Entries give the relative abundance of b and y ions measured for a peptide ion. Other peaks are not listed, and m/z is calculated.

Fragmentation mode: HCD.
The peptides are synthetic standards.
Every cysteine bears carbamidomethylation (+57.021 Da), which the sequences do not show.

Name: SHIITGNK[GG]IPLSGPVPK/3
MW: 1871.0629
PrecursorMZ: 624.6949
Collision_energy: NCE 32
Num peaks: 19
147.113 1 y1
225.098 38 b2
244.166 18 y2
338.182 32 b3
397.742 11 y8²⁺
440.287 2 y4
451.266 12 b4
483.262 14 b8²⁺
497.308 7 y5
539.804 2 b9²⁺
552.314 8 b5
584.340 18 y6
609.336 3 b6
697.424 7 y7
723.378 8 b7
794.477 100 y8
907.561 5 y9
965.516 8 b8
1078.600 3 b9

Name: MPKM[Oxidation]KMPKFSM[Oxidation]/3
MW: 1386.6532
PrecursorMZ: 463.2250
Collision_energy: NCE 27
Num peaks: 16
166.053 16 y1
229.101 1 b2
253.085 3 y2
313.154 1 y5²⁺
316.667 2 b5²⁺
357.195 3 b3
382.187 3 b6²⁺
400.154 2 y3
430.713 2 b7²⁺
516.240 2 y8²⁺
580.287 12 y9²⁺
611.811 3 b10²⁺
625.301 16 y5
628.814 100 y10²⁺
632.326 5 b5
1031.472 3 y8

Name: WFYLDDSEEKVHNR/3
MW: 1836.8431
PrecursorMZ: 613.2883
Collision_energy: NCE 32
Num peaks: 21
175.119 29 y1
289.162 17 y2
327.196 9 y5²⁺
334.155 21 b2
391.717 5 y6²⁺
426.221 64 y3
497.218 6 b3
499.754 21 y8²⁺
525.289 42 y4
557.268 44 y9²⁺
614.781 51 y10²⁺
653.384 26 y5
671.323 72 y11²⁺
752.855 100 y12²⁺
782.427 22 y6
826.389 43 y13²⁺
911.469 14 y7
998.501 19 y8
1113.528 14 y9
1228.555 31 y10
1341.639 10 y11

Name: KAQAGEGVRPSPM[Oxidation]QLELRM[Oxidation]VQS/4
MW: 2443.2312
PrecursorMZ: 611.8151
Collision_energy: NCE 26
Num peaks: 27
106.050 18 y1
234.108 13 y2
393.547 5 b12³⁺
442.559 30 b13³⁺
449.249 9 b9²⁺
485.245 27 b14³⁺
496.266 1 y8²⁺
522.940 17 b15³⁺
541.291 38 b11²⁺
565.954 6 b16³⁺
589.817 2 b12²⁺
636.313 7 y5
642.321 1 b7
655.683 5 b18³⁺
663.335 60 b13²⁺
704.694 24 b19³⁺
725.855 2 y12²⁺
727.364 87 b14²⁺
737.717 100 b20³⁺
749.397 12 y6
774.381 6 y13²⁺
780.403 54 b21³⁺
783.906 11 b15²⁺
848.428 10 b16²⁺
878.440 21 y7
991.524 5 y8
1119.583 2 y9

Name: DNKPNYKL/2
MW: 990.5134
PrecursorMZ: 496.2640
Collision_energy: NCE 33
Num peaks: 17
132.102 24 y1
230.077 23 b2
260.197 40 y2
317.682 3 y5²⁺
358.172 7 b3
366.669 1 b6²⁺
381.729 21 y6²⁺
423.260 17 y3
430.717 8 b7²⁺
438.751 46 y7²⁺
455.225 3 b4
537.303 7 y4
569.268 9 b5
634.356 100 y5
732.331 22 b6
762.451 15 y6
860.426 4 b7